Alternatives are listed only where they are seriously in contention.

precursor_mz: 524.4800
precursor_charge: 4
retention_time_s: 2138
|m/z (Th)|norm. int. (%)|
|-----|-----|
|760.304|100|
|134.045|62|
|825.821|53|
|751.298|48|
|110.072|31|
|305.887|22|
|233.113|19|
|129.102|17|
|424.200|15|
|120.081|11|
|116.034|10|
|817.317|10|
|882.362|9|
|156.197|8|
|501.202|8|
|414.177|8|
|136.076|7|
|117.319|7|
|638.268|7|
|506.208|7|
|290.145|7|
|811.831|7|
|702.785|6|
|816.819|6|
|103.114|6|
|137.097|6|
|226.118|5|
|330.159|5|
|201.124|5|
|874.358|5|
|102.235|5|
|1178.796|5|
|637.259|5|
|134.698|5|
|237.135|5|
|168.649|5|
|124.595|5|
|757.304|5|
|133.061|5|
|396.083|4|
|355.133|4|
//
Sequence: EFHSHEFHSHEDMLVVD
Reliability: 0.99
Runners-up: -
Chemical formula: C92H127N25O30S | Mass error: +0.4 ppm | Source protein: Osteopontin (SPP1, P10451)
Annotated peaks: 134.045 y1 +D, 233.113 y2 +V, 414.177 b3 +EFH, 501.202 b4 +S, 638.268 b5 +H, 702.785 b11²⁺, 760.304 b12²⁺ +D, 825.821 b13²⁺ +M, 882.362 b14²⁺ +L, 116.034 y1-H2O, 751.298 b12-H2O²⁺, 816.819 b13-H2O²⁺, 110.072 Imm-H, 120.081 Imm-F, 817.317 b13-H2O²⁺ isotope

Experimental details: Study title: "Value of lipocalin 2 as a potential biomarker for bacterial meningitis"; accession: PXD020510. Species: Homo sapiens. The proteins had been digested by trypsin. Instrument for these spectra: Q Exactive HF.